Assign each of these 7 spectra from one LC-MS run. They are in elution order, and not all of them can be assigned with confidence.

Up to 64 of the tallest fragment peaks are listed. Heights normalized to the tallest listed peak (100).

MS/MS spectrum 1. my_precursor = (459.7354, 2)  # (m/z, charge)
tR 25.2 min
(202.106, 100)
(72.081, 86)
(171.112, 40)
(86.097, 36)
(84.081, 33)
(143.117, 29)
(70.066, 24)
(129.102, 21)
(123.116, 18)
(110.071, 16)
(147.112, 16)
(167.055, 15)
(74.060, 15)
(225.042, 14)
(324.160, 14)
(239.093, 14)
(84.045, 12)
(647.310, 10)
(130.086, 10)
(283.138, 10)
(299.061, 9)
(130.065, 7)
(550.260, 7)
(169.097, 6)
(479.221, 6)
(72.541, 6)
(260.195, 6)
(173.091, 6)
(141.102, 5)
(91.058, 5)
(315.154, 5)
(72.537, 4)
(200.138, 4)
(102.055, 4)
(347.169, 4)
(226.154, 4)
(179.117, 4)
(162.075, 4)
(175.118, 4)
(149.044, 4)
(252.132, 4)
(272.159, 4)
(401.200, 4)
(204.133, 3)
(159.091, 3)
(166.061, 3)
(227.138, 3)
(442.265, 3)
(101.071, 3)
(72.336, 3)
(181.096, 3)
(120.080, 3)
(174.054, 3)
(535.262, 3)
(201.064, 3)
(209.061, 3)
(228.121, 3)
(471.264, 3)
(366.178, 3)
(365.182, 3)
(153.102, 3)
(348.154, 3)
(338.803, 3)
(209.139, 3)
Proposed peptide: VATPANW(diox)K
Posterior probability: 90%
Could also be: none
Chemical formula: C41H63N11O13
Monoisotopic mass: 917.4607 Da
Error: -4.8 ppm
Intensity explained: 48%
Cleavages seen: 6 of 7
Observed mass: 917.456 Da
Order not fixed by the main ion series: V1-A2
Peak identities: 70.066: immonium P; 72.081: immonium V; 74.060: immonium T; 84.081: immonium K-NH3; 129.102: y1-H2O; 130.086: y1-NH3; 143.117: a2; 147.112: y1; 153.102: b2-H2O; 159.091: immonium W; 171.112: b2; 272.159: b3; 283.138: internal-PAN; 324.160: y5^2+; 347.169: y2-H2O; 348.154: y2-NH3; 365.182: y2; 401.200: y7-H2O^2+; 479.221: y3; 550.260: y4; 647.310: y5

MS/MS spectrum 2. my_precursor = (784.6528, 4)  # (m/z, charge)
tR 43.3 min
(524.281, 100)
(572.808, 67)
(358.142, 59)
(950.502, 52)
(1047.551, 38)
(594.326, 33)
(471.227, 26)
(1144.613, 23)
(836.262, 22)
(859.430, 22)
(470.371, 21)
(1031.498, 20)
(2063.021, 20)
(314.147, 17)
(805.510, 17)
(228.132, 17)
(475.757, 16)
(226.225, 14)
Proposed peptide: QRAPAVATEDTKAPASPMPAPPPASTPPPQR as its M+1 isotope
Posterior probability: 60%
Could also be: anything else 40%
Observed mass: 3134.582 Da (M+1 peak)
Peak identities: 475.757: y9^2+; 524.281: y10^2+; 572.808: y11^2+; 594.326: y5; 950.502: y9; 1047.551: y10; 1144.613: y11

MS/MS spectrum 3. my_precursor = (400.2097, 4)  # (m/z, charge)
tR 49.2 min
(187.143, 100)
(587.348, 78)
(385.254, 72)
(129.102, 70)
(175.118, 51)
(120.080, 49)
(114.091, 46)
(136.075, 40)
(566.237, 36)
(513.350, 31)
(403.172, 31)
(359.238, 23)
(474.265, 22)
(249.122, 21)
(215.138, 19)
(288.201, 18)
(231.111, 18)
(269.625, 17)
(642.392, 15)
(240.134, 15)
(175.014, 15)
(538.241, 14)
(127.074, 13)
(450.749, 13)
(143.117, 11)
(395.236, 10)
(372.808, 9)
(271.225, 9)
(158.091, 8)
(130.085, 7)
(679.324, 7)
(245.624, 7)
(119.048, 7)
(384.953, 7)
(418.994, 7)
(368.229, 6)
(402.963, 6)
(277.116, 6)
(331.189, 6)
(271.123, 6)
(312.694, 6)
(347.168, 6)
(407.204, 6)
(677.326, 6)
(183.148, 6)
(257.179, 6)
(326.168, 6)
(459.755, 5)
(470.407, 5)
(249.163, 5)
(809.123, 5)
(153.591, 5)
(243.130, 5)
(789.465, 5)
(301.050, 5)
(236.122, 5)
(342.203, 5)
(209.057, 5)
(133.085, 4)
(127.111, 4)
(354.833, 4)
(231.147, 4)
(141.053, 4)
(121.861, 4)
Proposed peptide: MRDYLEFEKPIR as its M+1 isotope
Posterior probability: 99%
Could also be: none
Chemical formula: C72H113N19O20S
Monoisotopic mass: 1595.8130 Da
Intensity explained: 40%
Cleavages seen: 9 of 11
Observed mass: 1596.810 Da (M+1 peak)
Order not fixed by the main ion series: M1-D3
Peak identities: 120.080: immonium F; 136.075: immonium Y; 158.091: y1-NH3; 175.118: y1; 257.179: y4^2+; 271.123: b2-NH3; 288.201: y2; 312.694: y5-H2O^2+; 368.229: y3-NH3; 385.254: y3; 395.236: y6^2+; 403.172: b3; 450.749: y7-H2O^2+; 459.755: y7^2+; 513.350: y4; 538.241: a4; 566.237: b4; 642.392: y5; 679.324: b5; 789.465: y6

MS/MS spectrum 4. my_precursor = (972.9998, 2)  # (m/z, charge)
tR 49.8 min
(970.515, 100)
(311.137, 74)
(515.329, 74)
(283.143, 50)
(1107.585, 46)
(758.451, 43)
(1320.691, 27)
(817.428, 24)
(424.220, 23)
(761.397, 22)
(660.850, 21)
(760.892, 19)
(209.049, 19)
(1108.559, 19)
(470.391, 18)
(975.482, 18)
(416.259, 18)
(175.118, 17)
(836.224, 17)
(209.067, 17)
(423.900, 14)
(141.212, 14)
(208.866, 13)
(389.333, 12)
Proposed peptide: YFLAEGGVHPDKDVQIR as its M+1 isotope
Posterior probability: 99%
Could also be: none
Chemical formula: C88H134N24O26
Monoisotopic mass: 1942.9901 Da
Intensity explained: 78%
Cleavages seen: 9 of 16
Observed mass: 1943.985 Da (M+1 peak)
Order not fixed by the main ion series: Y1-F2, A4-E5, G6-V8, P10-D11, K12-D13, Q15-I16
Peak identities: 175.118: y1; 283.143: a2; 311.137: b2; 416.259: y3; 424.220: b3; 515.329: y4; 660.850: y12^2+; 758.451: y6; 760.892: y14^2+; 761.397: y14^2+ isotope; 817.428: y15^2+; 970.515: y8; 1107.585: y9; 1320.691: y12

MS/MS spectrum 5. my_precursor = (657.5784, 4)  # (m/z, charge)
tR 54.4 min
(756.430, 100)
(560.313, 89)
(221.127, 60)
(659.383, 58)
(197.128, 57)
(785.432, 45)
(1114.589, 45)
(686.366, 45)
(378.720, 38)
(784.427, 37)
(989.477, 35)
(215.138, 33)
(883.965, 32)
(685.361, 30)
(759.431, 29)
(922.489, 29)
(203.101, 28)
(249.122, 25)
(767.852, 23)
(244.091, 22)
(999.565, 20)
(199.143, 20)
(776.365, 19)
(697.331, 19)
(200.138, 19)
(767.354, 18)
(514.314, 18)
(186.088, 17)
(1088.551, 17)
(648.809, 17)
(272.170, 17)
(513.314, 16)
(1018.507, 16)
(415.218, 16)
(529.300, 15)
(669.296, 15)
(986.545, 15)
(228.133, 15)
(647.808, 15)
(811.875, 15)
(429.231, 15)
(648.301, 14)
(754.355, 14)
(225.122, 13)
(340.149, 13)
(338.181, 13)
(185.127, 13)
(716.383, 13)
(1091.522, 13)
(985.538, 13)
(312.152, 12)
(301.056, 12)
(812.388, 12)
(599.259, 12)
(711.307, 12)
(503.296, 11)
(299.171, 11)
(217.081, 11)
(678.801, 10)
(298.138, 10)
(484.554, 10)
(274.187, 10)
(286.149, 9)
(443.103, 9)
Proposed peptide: FTPVN(deam)GQDHRLPYDGTAPVGTQVR as its M+1 isotope
Posterior probability: 85%
Could also be: anything else 15%
Chemical formula: C115H176N34O37
Monoisotopic mass: 2625.2936 Da
Intensity explained: 32%
Cleavages seen: 9 of 23
Observed mass: 2626.284 Da (M+1 peak)
Order not fixed by the main ion series: F1-T2, P3-V4, N5-D8, H9-D14, G15-A17, T21-Q22, V23-R24
Peak identities: 221.127: a2; 249.122: b2; 274.187: y2; 312.152: internal-PVN(deam); 378.720: y7^2+; 503.296: y4; 560.313: y5; 659.383: y6; 756.430: y7; 883.965: y16^2+; 985.538: y10; 986.545: y10 isotope; 1091.522: y20^2+

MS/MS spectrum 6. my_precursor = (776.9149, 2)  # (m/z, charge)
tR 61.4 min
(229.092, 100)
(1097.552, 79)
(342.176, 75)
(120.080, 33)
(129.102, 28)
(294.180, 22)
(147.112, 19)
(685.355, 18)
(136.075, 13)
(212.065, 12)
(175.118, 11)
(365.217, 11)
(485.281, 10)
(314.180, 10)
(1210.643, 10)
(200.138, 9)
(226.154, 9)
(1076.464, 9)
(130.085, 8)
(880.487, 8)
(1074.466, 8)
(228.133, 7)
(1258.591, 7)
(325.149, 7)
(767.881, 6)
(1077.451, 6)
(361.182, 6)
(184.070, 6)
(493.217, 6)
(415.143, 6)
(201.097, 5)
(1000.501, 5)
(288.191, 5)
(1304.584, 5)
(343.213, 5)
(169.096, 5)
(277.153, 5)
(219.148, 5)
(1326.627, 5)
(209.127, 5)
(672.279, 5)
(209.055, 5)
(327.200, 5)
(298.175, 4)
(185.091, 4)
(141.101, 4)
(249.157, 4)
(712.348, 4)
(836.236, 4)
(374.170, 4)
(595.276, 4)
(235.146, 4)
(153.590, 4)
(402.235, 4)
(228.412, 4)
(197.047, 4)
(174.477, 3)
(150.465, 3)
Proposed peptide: NNLLPSLDAEAAPAR as its M+1 isotope
Posterior probability: 90%
Could also be: none
Chemical formula: C66H110N20O23
Monoisotopic mass: 1550.8053 Da
Intensity explained: 55%
Cleavages seen: 7 of 14
Observed mass: 1551.815 Da (M+1 peak)
Order not fixed by the main ion series: S6-D8, A9-E10, A11-A14
Peak identities: 141.101: internal-AP-CO; 169.096: internal-AP; 175.118: y1; 185.091: internal-PS; 200.138: internal-NL-CO; 201.097: a2; 212.065: b2-NH3; 228.133: internal-NL; 229.092: b2; 298.175: internal-LPS; 314.180: a3; 325.149: b3-NH3; 342.176: b3; 485.281: y5; 685.355: y7; 1000.501: y10; 1097.552: y11; 1210.643: y12

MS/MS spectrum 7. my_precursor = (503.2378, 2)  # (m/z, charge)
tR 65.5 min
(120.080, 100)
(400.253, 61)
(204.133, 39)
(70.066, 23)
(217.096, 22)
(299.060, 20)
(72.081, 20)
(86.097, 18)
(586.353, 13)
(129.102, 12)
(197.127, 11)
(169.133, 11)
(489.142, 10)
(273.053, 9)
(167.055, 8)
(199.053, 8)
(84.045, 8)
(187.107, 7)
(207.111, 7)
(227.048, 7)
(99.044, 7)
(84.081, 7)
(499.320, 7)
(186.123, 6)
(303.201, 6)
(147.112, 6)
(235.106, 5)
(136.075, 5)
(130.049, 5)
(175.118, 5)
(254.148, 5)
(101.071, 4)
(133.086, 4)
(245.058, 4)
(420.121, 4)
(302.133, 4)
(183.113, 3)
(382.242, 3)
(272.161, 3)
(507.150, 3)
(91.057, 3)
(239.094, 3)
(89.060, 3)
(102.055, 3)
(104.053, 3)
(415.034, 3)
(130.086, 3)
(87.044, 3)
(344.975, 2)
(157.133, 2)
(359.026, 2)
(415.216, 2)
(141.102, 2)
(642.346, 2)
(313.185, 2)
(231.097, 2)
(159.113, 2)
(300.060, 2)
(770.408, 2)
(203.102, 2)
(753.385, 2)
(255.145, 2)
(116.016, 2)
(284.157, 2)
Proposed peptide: C(pyrocam)EFSVPVGK
Posterior probability: 75%
Could also be: anything else 25%
Observed mass: 1004.461 Da
Peak identities: 70.066: immonium P; 72.081: immonium V; 84.045: immonium E-H2O; 84.081: immonium K-NH3; 102.055: immonium E; 116.016: a1; 120.080: immonium F; 129.102: y1-H2O; 130.086: y1-NH3; 147.112: y1; 169.133: internal-VP-CO; 186.123: y2-H2O; 187.107: y2-NH3; 197.127: internal-VP; 204.133: y2; 207.111: internal-FS-CO; 217.096: internal-FS-H2O; 235.106: internal-FS; 245.058: a2; 254.148: internal-PVG; 273.053: b2; 284.157: internal-SVP; 303.201: y3; 382.242: y4-H2O; 400.253: y4; 420.121: b3; 489.142: b4-H2O; 499.320: y5; 507.150: b4; 586.353: y6

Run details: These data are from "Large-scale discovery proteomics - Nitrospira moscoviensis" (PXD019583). Sample source (organism): Nitrospira moscoviensis. Recorded for this sample: run type: fraction series; strain: M-1; genome: NZ_CP011801.1; material: cells; medium: NOB mineral salts medium with nitrite; setting: membrane bioreactor, steady state; extract: soluble protein fraction, high pH reversed-phase fractionated; fraction: high pH fraction 4. For digestion, trypsin was used. These spectra were measured on Q Exactive.